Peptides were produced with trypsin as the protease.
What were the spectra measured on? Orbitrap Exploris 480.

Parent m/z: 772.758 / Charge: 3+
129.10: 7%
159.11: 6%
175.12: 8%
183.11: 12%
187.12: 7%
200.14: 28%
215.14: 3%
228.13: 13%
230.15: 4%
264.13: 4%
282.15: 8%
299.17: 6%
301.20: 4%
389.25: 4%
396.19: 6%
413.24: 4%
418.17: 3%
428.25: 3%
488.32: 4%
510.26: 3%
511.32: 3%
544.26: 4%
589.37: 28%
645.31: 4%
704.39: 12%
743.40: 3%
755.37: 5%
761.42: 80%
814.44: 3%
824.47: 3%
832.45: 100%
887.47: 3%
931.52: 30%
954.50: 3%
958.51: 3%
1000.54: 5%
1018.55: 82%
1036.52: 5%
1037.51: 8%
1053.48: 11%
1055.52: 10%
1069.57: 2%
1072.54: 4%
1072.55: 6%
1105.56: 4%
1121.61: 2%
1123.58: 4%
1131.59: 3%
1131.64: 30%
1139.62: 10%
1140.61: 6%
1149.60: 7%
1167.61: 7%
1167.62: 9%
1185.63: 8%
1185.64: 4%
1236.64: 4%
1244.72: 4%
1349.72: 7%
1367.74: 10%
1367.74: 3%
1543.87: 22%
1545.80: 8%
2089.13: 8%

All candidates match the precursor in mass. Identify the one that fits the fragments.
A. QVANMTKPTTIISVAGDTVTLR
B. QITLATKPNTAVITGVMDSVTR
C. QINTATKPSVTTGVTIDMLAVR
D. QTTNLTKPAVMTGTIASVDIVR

Answer: A

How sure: very high
Annotated peaks: 175.12 y1; 389.25 y3; 488.32 y4; 589.37 y5; 704.39 y6; 761.42 y7; 832.45 y8; 931.52 y9; 1018.55 y10; 1131.64 y11; 1244.72 y12; 1543.87 y15; 2089.13 y20; 228.13 b2; 299.17 b3; 544.26 b5; 645.31 b6; 1072.54 b10; 1185.63 b11; 743.40 y7-H2O; 814.44 y8-H2O; 1000.54 y10-H2O; 396.19 b4-NH3; 1055.52 b10-NH3; 1167.62 b11-H2O; 1367.74 b13-H2O; 200.14 a2; 230.15 internal TK; 413.24 internal PTTI; 418.17 internal ANMT; 428.25 internal TKPT